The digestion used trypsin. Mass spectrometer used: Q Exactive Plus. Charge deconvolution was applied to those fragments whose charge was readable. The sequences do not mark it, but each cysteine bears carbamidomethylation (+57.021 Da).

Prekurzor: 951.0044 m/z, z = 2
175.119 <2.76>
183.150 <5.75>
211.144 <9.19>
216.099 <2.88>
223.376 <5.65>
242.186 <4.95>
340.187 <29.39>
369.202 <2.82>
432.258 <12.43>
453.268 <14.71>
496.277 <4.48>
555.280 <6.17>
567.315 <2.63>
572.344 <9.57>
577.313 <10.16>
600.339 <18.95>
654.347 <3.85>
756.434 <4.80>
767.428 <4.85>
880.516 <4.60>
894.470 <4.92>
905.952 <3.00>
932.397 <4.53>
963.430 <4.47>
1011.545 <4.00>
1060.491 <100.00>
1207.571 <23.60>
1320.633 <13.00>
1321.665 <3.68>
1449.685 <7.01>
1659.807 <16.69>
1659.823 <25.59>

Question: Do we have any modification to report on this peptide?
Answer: No, none.

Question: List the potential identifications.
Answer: IKPLELFPGETEDERK (0.99)

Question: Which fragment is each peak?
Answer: y3 = 432.26 | y8 = 963.43 | y9 = 1060.49 | y10 = 1207.57 | y11 = 1320.63 | y12 = 1449.69 | y14 = 1659.82 | y15 2+ = 894.47 | b2 = 242.19 | internal PL-CO = 183.15 | internal PL = 211.14 | internal PLE = 340.19 | internal PLEL = 453.27 | internal PLELF = 600.34

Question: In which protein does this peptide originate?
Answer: Putative guanosine polyphosphate pyrophosphohydrolase/synthetase (NVIE_011070, A0A060HP45), residues 136 to 151.

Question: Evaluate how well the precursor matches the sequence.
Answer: Theory gives m/z 951.0044; the error is then 0.0 ppm.

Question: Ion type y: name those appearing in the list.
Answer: y3, y8, y9, y10, y11, y12, y14 and y15.

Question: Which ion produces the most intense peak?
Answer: It is y9 at m/z 1060.491: the last 9 residues (PGETEDERK), charge 1+.